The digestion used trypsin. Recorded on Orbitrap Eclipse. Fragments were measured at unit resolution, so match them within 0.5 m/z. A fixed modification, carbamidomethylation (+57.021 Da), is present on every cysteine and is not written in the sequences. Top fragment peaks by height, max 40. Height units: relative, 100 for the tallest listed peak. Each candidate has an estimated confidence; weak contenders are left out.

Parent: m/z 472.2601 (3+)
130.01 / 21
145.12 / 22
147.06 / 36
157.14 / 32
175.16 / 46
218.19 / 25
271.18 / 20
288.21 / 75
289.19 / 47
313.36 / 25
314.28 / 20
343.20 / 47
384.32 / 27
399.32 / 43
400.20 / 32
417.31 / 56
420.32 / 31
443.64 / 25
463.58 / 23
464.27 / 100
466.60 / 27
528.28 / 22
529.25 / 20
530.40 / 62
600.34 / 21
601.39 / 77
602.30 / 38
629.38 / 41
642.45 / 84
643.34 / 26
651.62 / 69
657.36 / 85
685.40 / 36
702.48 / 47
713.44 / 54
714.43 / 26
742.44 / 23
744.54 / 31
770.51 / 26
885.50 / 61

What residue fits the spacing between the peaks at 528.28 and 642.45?
Gap of 114.17 observed, consistent with residue mass 114.04 for asparagine (N).

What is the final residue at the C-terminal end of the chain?
Lysine, i.e. K.

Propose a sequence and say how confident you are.
1) IERENATAIQAAK, probability 0.99

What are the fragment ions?
145.12	y3 2+
147.06	y1
218.19	y2
271.18	y3-H2O
399.32	b3
417.31	y4
466.60	p-H2O 3+
528.28	b4
530.40	y5
601.39	y6
602.30	y6 isotope
642.45	b5
643.34	b5 isotope
651.62	y12 2+
702.48	y7
713.44	b6
714.43	b6 isotope
885.50	b8

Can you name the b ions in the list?
b3, b4, b5, b6 and b8.

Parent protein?
Uncharacterized protein (TGME49_225020, S8G5Q1), residues 393 to 405.